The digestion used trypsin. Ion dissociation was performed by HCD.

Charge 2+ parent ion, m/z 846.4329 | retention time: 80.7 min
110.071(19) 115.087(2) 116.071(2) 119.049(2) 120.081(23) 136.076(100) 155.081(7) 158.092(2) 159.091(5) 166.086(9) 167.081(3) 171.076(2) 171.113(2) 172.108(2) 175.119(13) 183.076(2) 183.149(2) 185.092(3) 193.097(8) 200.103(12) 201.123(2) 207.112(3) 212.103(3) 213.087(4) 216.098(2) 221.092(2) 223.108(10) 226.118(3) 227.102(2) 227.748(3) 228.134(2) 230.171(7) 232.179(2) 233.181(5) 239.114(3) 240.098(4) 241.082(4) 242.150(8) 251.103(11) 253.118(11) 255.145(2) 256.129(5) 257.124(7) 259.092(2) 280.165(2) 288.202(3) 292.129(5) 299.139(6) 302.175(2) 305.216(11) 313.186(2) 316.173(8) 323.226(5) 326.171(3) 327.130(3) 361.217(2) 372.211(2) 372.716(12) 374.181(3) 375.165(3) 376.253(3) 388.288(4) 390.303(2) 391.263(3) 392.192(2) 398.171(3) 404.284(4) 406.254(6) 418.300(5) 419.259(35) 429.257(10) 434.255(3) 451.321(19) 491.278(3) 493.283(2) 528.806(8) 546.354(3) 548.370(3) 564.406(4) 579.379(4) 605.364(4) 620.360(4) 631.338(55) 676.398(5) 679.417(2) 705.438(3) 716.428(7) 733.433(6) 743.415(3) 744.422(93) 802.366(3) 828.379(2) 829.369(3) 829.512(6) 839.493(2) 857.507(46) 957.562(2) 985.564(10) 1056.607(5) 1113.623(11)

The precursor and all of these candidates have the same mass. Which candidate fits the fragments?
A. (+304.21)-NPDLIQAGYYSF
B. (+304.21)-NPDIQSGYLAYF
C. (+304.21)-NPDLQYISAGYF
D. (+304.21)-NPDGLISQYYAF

Candidate A, (+304.21)-NPDLIQAGYYSF. b and y ions that find a matching peak: 9 for A, 4 for B, 4 for C and 3 for D.

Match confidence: 99%
Explained peaks: imm(Y) (136.08), b4 (744.42), b3 (631.34), b5 (857.51), b1 (419.26), imm(F) (120.08), internal QA (200.10), y2 (253.12), intact tag (305.22), b8 (1113.62), internal YS (251.10), b6 (985.56), internal YS-CO (223.11), y1 (166.09), internal IQ (242.15), internal GY-CO (193.10), internal QAG (257.12), a4 (716.43), a5 (829.51), internal AGY (292.13), b7 (1056.61), internal PD (213.09), y3-H2O (398.17), a1 (391.26), internal PDL (326.17), internal PD-CO (185.09), internal QA-CO (172.11), internal IQA (313.19), internal GY (221.09), b5-H2O (839.49)